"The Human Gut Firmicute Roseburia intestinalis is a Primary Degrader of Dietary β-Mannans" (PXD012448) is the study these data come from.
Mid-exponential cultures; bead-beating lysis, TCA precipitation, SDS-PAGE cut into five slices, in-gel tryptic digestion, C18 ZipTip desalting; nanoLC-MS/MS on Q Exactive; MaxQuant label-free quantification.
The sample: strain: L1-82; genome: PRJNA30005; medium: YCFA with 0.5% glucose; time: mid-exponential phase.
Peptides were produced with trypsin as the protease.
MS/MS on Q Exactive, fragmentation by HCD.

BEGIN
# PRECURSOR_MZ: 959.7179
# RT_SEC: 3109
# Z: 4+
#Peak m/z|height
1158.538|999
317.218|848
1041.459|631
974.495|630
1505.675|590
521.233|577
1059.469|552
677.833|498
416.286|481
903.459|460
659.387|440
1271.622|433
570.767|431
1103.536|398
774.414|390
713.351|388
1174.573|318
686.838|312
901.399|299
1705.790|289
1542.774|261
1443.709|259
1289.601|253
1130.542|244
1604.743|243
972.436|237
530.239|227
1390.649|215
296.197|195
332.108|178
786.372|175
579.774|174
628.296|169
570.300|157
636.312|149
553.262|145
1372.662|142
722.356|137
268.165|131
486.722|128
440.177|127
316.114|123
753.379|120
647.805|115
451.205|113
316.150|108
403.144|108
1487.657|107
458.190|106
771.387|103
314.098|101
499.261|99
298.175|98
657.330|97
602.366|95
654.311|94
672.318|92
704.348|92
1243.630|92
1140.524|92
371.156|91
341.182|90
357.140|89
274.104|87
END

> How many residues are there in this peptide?
A total of 37 residues.

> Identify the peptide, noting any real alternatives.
{"VRNEASEDASVITAVSEGTTLTVDTDAEAEDGWVAVK": "99%"}

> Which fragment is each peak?
ion	m/z
b11	1158.54
y3	317.22
b10-H2O	1041.46
y9	974.50
y14	1505.68
b10-H2O^2	521.23
b10	1059.47
b13-H2O^2	677.83
y4	416.29
y8	903.46
y6	659.39
b12	1271.62
b11-H2O^2	570.77
y10	1103.54
y7	774.41
b14-H2O^2	713.35
y11	1174.57
b13^2	686.84
b8	901.40
y16	1705.79
b15	1542.77
b14	1443.71
y12	1289.60
a11	1130.54
y15	1604.74
b9	972.44
b10^2	530.24
y13	1390.65
internal-SED	332.11
b7	786.37
b11^2	579.77
b5	570.30
b12^2	636.31
b13	1372.66
b14^2	722.36
b9^2	486.72
internal-EDA	316.11
b8^2	451.21
internal-VSE	316.15
internal-ASED	403.14
y14-H2O	1487.66
internal-SED-H2O	314.10
b4	499.26
b6	657.33
y5	602.37
a12	1243.63
b11-H2O	1140.52
internal-DAS	274.10

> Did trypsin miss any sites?
The peptide has 1, after R2.

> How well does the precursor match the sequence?
From the calculated m/z, 959.7144, an error of +3.7 ppm follows.

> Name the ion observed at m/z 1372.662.
Ion b13 is the peak at m/z 1372.662: the first 13 residues (VRNEASEDASVIT), charge 1+.